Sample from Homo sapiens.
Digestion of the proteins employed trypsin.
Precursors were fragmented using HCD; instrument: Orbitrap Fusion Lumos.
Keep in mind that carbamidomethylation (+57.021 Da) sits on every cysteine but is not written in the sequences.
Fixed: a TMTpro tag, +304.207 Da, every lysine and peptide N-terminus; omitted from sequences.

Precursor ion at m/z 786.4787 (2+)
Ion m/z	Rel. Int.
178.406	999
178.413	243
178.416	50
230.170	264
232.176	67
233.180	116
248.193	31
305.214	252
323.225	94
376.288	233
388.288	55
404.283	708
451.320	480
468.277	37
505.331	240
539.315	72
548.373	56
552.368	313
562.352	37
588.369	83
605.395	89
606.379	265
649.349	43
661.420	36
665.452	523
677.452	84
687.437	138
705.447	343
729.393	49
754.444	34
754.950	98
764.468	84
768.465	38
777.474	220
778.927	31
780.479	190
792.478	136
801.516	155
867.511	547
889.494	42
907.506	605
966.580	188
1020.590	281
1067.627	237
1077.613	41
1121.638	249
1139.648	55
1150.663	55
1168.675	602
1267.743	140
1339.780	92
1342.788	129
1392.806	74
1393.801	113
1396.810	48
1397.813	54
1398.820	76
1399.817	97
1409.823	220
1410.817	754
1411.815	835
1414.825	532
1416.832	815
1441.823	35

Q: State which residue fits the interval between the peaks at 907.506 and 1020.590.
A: Observed 113.084, residue mass 113.084, matched to leucine or isoleucine (L/I).

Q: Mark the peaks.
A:
451.320,y1 +K
552.368,y2 +T
665.452,y3 +L
780.479,y4 +D
867.511,y5 +S
966.580,y6 +V
1067.627,y7 +T
1168.675,y8 +T
404.283,b1 +V
505.331,b2 +T
606.379,b3 +T
705.447,b4 +V
792.478,b5 +S
907.506,b6 +D
1020.590,b7 +L
1121.638,b8 +T
1150.663,y8-18
588.369,b3-18
687.437,b4-18
889.494,b6-18
376.288,a1
677.452,a4
777.474,p-18^2+
305.214,tag ion

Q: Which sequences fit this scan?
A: VTTVSDLTK
Match probability: 99%

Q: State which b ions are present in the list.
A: b1, b2, b3, b4, b5, b6, b7 and b8.

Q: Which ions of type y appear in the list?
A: y1, y2, y3, y4, y5, y6, y7 and y8.